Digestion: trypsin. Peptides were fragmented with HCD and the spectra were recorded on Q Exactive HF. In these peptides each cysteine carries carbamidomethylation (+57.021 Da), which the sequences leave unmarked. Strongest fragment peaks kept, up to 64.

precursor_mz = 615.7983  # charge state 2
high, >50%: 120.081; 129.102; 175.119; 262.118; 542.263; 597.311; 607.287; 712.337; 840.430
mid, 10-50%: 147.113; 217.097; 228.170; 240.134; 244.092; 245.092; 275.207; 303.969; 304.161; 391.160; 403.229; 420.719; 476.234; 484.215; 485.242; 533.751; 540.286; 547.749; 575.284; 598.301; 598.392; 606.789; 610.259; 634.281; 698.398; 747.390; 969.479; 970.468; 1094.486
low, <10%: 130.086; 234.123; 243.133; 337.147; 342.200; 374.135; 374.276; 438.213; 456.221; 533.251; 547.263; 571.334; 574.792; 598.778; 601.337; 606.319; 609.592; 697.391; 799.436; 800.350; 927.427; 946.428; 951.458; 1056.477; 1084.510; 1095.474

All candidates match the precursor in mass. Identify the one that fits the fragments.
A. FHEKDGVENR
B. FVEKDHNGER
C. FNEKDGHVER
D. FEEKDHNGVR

(C)

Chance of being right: 99%
Peaks accounted for: 712.337 = y6; 597.311 = y5; 175.119 = y1; 542.263 = y9^2+; 840.430 = y7; 120.081 = imm F; 262.118 = b2; 607.287 = precursor-17^2+; 969.479 = y8; 533.751 = y9-17^2+; 606.789 = precursor-18^2+; 476.234 = y8-18^2+; 485.242 = y8^2+; 420.719 = y7^2+; 304.161 = y2; 391.160 = b3; 403.229 = y3; 245.092 = b2-17; 540.286 = y4; 244.092 = internal-NE; 634.281 = b5; 234.123 = a2; 337.147 = b6-18^2+; 374.135 = b3-17; 927.427 = b8; 1056.477 = b9; 533.251 = y9-18^2+; 951.458 = y8-18